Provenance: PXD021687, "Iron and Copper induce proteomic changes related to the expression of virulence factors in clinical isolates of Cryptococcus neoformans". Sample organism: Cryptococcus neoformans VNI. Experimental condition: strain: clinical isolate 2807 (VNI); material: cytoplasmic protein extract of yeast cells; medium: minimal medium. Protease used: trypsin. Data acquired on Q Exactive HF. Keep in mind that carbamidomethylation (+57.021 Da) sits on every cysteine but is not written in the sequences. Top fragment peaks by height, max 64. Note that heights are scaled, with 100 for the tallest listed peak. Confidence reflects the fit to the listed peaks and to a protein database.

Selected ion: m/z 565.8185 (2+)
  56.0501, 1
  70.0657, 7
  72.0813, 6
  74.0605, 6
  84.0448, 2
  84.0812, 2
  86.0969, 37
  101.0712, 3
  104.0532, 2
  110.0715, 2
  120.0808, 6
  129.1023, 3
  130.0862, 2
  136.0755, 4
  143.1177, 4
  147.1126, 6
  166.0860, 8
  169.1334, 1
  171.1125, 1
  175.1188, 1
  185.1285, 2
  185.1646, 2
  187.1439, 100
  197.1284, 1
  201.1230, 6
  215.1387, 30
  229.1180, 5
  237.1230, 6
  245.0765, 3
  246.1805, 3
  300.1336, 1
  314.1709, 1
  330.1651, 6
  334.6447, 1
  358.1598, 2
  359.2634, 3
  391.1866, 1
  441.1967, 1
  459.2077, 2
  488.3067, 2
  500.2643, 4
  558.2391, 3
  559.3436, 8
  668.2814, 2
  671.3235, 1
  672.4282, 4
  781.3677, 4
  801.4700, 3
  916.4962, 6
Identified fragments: y1 +K = 147.11 | y2 +V = 246.18 | y3 +I = 359.26 | y4 +E = 488.31 | y5 +A = 559.34 | y6 +L = 672.43 | y7 +E = 801.47 | y8 +D = 916.50 | b2 +TL = 215.14 | b3 +D = 330.17 | b4 +E = 459.21 | y1-H2O = 129.10 | y1-NH3 = 130.09 | b2-H2O = 197.13 | b4-H2O = 441.20 | a1 = 74.06 | a2 = 187.14 | int LA = 185.13 | int LD-CO = 201.12 | int LD = 229.12 | int DE = 245.08 | int ELA = 314.17 | int LDE = 358.16 | Imm-V = 72.08 | Imm-E-H2O = 84.04 | Imm-K-NH3 = 84.08 | Imm-L/I = 86.10
Sequence: TLDELAEIVK, probability 99%
Mods: none
Molecular formula: C50H87N11O18
Theoretical neutral mass: 1129.6231 Da
Cleavages seen: 8 of 9
Protein: Glycogen debranching enzyme (CNAG_04879, J9VS96)
Protein positions: 411-420
Species: Cryptococcus neoformans
Precursor neutral mass: 1129.622 Da